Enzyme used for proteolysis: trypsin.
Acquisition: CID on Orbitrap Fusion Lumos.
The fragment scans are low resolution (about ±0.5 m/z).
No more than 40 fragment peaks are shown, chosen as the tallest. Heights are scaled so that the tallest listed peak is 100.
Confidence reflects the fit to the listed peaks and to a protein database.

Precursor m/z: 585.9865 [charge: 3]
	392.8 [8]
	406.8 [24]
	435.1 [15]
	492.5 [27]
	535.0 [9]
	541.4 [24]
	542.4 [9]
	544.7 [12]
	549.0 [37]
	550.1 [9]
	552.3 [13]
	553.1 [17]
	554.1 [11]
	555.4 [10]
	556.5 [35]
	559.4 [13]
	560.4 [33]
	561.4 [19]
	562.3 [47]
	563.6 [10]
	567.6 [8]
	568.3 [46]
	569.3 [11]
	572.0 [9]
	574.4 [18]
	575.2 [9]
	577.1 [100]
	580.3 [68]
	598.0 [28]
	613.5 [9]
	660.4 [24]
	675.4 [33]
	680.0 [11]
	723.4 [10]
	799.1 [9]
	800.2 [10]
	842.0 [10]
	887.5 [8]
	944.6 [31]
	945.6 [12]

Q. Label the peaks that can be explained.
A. 559.4 is y4, 660.4 is y5, 887.5 is y7, 944.6 is y8, 598.0 is y10^2, 562.3 is b3, 675.4 is b4, 406.8 is b5^2, 492.5 is b7^2, 549.0 is b8^2, 541.4 is y9^2 or y4-18, 580.3 is parent-18^3, 945.6 is y8 13C

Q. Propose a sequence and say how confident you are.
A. [+304.2071]-AGELHGNLTQQQR, probability 99%

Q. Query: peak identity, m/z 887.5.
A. m/z 887.5 corresponds to y7, i.e. the last 7 residues (NLTQQQR), charge 1+.